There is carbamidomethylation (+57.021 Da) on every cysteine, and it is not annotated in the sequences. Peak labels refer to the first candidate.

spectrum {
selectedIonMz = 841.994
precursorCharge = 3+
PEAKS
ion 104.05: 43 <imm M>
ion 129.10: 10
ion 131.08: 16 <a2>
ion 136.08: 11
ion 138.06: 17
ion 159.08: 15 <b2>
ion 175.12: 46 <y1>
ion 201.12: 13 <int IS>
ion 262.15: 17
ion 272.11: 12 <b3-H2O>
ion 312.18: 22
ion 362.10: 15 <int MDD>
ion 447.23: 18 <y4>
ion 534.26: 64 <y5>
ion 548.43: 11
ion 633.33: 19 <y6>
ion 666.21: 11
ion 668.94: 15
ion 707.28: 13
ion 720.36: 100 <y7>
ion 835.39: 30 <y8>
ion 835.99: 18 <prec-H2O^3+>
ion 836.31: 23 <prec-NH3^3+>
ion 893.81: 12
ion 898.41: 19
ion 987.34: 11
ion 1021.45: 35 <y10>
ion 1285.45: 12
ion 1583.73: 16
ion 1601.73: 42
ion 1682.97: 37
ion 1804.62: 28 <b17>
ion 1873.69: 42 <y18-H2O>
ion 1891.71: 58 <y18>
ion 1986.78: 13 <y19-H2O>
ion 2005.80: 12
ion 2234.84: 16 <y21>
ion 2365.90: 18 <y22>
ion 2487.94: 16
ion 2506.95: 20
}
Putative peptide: GTMDDISQEEGSSQGEDSVSGSQR with a calcium ion in place of two protons (+37.947 Da) (unlocalised)
Confidence in the match: 40%
Neutral mass: 2522.960 Da

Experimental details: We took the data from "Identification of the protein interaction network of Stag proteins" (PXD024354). In terms of species, the sample is from Homo sapiens. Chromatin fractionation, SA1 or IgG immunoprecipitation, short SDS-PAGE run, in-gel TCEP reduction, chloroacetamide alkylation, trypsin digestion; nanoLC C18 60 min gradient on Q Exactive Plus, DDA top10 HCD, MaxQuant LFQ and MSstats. Sample conditions: strain: HCT116 RAD21-mAID-mClover OsTIR1; material: chromatin-bound protein immunoprecipitate. Digestion enzyme: trypsin. Charge deconvolution was applied to those fragments whose charge was readable.